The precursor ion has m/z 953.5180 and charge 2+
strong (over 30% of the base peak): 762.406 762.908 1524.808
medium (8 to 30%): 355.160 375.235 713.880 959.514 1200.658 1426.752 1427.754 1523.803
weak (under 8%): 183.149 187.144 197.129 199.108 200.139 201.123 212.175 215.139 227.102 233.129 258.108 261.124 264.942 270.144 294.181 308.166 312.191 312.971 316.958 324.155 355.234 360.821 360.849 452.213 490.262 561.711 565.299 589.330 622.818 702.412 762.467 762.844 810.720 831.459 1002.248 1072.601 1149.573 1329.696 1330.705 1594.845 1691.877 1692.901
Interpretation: ITPAPPEQIQELVDSLR
How sure: 99%
Alternatives: none in contention
Modifications: none
Precursor mass error: +0.4 ppm
Explained intensity: 88%
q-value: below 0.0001
Protein's organism: Chlorobaculum tepidum
Explained peaks:
| m/z | ion |
|---|---|
| 375.235 | y3 |
| 490.262 | y4 |
| 589.330 | y5 |
| 702.412 | y6 |
| 831.459 | y7 |
| 959.514 | y8 |
| 1072.601 | y9 |
| 1200.658 | y10 |
| 1329.696 | y11 |
| 1426.752 | y12 |
| 713.880 | y12²⁺ |
| 1523.803 | y13 |
| 762.406 | y13²⁺ |
| 1594.845 | y14 |
| 215.139 | b2 |
| 312.191 | b3 |
| 197.129 | b2-H2O |
| 294.181 | b3-H2O |
| 187.144 | a2 |
| 199.108 | internal TP |
| 201.123 | internal SL |
| 227.102 | internal PE |
| 258.108 | internal EQ |
| 270.144 | internal TPA |
| 324.155 | internal PPE |
| 355.160 | internal PEQ |
| 452.213 | internal PPEQ |
| 565.299 | internal PPEQI |
| 762.908 | y13²⁺ 13C |
| 1330.705 | y11 13C |
| 1427.754 | y12 13C |
| 1524.808 | y13 13C |

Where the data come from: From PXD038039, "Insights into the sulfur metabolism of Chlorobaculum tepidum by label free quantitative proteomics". Species: Chlorobaculum tepidum TLS. Sample conditions: material: whole cell lysate; time: 40 hours post incubation. The enzyme used for digestion was trypsin. Acquired with HCD fragmentation.